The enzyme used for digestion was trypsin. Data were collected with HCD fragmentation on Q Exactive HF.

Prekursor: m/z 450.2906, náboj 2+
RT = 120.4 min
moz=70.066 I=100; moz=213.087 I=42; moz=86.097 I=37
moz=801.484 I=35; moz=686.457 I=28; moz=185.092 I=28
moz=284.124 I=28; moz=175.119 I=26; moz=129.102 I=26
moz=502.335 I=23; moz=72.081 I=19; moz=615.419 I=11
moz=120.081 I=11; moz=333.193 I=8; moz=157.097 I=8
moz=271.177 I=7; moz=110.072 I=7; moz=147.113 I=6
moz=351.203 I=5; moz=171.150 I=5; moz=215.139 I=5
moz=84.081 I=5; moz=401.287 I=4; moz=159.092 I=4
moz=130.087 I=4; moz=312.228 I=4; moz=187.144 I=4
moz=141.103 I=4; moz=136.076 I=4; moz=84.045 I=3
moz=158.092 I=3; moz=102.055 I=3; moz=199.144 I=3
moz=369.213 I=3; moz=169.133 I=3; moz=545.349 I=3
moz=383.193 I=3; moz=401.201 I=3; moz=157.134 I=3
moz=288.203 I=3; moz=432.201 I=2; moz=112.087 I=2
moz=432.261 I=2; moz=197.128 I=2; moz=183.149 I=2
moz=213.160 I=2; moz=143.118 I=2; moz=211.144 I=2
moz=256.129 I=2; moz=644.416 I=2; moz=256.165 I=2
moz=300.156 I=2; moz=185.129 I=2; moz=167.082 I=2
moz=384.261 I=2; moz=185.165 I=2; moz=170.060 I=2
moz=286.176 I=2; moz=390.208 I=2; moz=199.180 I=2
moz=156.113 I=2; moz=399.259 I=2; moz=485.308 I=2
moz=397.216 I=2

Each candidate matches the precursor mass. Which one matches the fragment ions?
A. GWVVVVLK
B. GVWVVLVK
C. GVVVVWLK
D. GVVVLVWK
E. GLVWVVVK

Candidate D.

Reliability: 98%
Fragment annotation: [(86.097, "imm(L/I)"), (129.102, "a2"), (72.081, "imm(V)"), (333.193, "y2"), (157.097, "b2"), (147.113, "y1"), (84.081, "imm(K-NH3)"), (159.092, "imm(W)"), (130.087, "y1-NH3"), (312.228, "internal VVL"), (545.349, "y4"), (432.261, "y3"), (644.416, "y5"), (256.165, "b3")]